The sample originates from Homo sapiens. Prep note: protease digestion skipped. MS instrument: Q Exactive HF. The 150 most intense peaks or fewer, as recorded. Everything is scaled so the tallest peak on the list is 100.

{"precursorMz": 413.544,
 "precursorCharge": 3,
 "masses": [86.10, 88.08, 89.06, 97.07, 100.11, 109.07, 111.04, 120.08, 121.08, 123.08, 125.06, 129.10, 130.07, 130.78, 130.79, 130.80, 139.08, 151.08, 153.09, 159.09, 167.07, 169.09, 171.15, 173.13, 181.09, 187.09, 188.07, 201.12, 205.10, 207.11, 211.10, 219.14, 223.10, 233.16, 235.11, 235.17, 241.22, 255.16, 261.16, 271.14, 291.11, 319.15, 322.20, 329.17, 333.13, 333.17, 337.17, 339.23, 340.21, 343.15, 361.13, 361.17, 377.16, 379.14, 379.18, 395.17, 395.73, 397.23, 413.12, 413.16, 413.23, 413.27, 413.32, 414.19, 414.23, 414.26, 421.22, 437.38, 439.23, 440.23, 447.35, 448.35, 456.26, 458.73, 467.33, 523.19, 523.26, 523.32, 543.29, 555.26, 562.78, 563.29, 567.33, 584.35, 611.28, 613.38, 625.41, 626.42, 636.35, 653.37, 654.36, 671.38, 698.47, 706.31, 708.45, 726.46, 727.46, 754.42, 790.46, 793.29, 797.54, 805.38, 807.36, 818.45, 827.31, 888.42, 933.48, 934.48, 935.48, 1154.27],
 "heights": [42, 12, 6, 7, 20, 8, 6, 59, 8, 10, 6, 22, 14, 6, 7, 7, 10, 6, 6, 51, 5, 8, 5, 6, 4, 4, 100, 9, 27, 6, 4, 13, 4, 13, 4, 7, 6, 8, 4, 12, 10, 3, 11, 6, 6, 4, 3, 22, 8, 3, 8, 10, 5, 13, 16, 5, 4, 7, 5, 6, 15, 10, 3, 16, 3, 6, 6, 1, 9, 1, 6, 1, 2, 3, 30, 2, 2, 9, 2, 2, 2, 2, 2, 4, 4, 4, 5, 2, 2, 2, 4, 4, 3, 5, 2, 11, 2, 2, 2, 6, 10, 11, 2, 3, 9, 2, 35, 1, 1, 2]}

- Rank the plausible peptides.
  KVRAESFDTW [confident, 99%]

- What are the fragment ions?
  205.10 [y1], 584.35 [b5], 671.38 [b6], 818.45 [b7], 933.48 [b8], 187.09 [y1-H2O], 567.33 [b5-NH3], 653.37 [b6-H2O], 654.36 [b6-NH3], 458.73 [b8-NH3(2+)], 790.46 [a7], 456.26 [internal VRAE], 120.08 [F immonium], 159.09 [W immonium], 121.08 [F immonium isotope], 934.48 [b8 isotope]

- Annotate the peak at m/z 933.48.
  Identity of m/z 933.48: b8 - the first 8 residues (KVRAESFD), charge 1+.

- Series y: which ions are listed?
  y1.

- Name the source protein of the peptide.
  Lysine-specific demethylase 5C (KDM5C, P41229), residues 764 to 773.